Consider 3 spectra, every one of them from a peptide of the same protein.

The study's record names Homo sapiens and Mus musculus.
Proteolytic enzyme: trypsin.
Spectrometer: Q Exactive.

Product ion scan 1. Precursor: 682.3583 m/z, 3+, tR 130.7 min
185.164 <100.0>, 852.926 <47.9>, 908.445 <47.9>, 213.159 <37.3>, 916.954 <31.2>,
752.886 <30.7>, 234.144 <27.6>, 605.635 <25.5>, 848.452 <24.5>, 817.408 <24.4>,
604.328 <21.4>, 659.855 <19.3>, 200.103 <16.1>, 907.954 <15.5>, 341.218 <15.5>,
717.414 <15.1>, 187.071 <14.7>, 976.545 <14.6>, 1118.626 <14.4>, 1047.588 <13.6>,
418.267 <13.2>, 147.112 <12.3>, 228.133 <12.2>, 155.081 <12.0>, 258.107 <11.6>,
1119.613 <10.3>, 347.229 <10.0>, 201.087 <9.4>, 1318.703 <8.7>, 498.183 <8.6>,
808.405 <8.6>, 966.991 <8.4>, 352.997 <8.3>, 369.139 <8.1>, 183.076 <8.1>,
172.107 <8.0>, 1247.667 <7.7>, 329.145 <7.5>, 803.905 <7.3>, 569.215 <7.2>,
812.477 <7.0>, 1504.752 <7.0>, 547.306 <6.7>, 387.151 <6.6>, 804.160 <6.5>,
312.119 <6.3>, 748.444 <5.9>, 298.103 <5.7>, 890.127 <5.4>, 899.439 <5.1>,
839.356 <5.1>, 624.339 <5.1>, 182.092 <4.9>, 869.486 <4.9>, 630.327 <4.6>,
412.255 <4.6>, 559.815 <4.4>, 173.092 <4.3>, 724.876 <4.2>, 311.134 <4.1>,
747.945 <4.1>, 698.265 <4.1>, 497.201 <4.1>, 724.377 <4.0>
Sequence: IVQAEGEAEAAKMLGEALSK - confident, 99%
Fragment assignments:
- y1+, 147.112
- int QA-CO, 172.107
- int AE-CO, 173.092
- int AE-H2O, 183.076
- a2+, 185.164
- int EG, 187.071
- int QA, 200.103
- int AE, 201.087
- b2+, 213.159
- int VQ, 228.133
- y2+, 234.144
- int AEG, 258.107
- int QAE-H2O, 311.134
- int QAE, 329.145
- b3+, 341.218
- y3+, 347.229
- int AEGE, 387.151
- b4+, 412.255
- y4+, 418.267
- y5+, 547.306
- y11++, 559.815
- y6+, 604.328
- y12++, 624.339
- y13++, 659.855
- y7+, 717.414
- y14++, 724.377
- y14++ isotope, 724.876
- y15++, 752.886
- y16-H2O++, 808.405
- y16++, 817.408
- y8+, 848.452
- y17++, 852.926
- y18-H2O++, 907.954
- y18-NH3++, 908.445
- y18++, 916.954
- y9+, 976.545
- y10+, 1047.588
- y11+, 1118.626
- y12+, 1247.667
- y13+, 1318.703
- y15+, 1504.752

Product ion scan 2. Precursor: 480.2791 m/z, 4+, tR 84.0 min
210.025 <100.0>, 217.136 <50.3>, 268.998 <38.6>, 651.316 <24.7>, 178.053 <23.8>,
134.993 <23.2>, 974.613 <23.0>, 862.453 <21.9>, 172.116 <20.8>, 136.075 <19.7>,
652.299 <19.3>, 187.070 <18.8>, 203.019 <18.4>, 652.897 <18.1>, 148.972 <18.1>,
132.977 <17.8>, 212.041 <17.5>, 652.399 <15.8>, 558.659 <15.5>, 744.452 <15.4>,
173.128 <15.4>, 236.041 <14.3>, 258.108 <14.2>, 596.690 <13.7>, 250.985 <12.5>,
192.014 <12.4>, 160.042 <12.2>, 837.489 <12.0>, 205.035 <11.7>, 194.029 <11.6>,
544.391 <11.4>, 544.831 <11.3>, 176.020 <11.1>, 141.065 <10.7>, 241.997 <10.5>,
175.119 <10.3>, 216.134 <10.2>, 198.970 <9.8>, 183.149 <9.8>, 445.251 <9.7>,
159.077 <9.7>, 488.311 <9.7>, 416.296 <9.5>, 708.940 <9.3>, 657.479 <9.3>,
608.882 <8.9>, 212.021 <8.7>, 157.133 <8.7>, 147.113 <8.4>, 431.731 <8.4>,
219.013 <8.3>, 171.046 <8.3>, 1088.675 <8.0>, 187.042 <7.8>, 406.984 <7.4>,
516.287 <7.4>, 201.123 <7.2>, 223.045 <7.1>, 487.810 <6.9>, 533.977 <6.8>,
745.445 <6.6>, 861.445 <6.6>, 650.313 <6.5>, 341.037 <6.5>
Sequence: MLGEALSKNPGYIKLRK - confident, 99%
Fragment assignments:
- immonium Y, 136.075
- y1+, 147.113
- a2+, 217.136
- int GEA, 258.108
- y3+, 416.296
- y8++, 487.810
- y4+, 544.391
- y9++, 544.831
- y15+++, 558.659
- y10++, 608.882
- y11++, 652.399
- y11++ isotope, 652.897
- y5+, 657.479
- y12++, 708.940
- y13++, 744.452
- y15++, 837.489
- y8+, 974.613
- y9+, 1088.675

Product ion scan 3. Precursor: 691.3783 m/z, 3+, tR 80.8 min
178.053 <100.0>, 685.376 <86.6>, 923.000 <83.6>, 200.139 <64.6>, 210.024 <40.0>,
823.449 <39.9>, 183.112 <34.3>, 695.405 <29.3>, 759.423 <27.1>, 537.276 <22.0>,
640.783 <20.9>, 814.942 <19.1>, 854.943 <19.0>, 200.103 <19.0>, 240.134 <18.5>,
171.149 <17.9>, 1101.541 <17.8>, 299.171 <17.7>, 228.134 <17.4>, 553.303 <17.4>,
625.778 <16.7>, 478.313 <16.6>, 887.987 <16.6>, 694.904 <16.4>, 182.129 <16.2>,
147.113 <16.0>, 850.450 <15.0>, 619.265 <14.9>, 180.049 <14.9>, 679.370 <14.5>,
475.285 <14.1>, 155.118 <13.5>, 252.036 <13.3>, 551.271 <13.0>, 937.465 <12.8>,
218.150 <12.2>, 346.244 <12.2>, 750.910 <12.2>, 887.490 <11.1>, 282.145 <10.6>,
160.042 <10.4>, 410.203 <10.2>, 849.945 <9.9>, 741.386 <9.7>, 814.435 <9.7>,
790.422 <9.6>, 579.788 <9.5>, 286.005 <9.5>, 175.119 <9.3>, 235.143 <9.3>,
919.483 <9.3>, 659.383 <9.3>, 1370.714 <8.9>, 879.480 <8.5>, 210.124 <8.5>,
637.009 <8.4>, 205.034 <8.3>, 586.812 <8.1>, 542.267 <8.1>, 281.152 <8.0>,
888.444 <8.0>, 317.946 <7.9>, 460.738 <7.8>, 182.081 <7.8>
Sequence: QVAQQEAQRAQFLVEKAK - confident, 99%
Fragment assignments:
- y1+, 147.113
- int AQ, 200.103
- a2+, 200.139
- b2-H2O+, 210.124
- y2+, 218.150
- b2+, 228.134
- b3-NH3+, 282.145
- b3+, 299.171
- y3+, 346.244
- b4-NH3+, 410.203
- y4+, 475.285
- b5-H2O+, 537.276
- y11++, 659.383
- precursor-H2O+++, 685.376
- y12++, 694.904
- y13-NH3++, 750.910
- y13++, 759.423
- b14-H2O++, 790.422
- y14-NH3++, 814.942
- y14++, 823.449
- b15-H2O++, 854.943
- b16-NH3++, 919.483
- y16++, 923.000

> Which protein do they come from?
Prohibitin-2 (PHB2, Q99623, Homo sapiens).

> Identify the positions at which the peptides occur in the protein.
QVAQQEAQRAQFLVEKAK (201-218), IVQAEGEAEAAKMLGEALSK (225-244), MLGEALSKNPGYIKLRK (237-253).

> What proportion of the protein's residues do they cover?
In residues: 47 of 299, or 16%.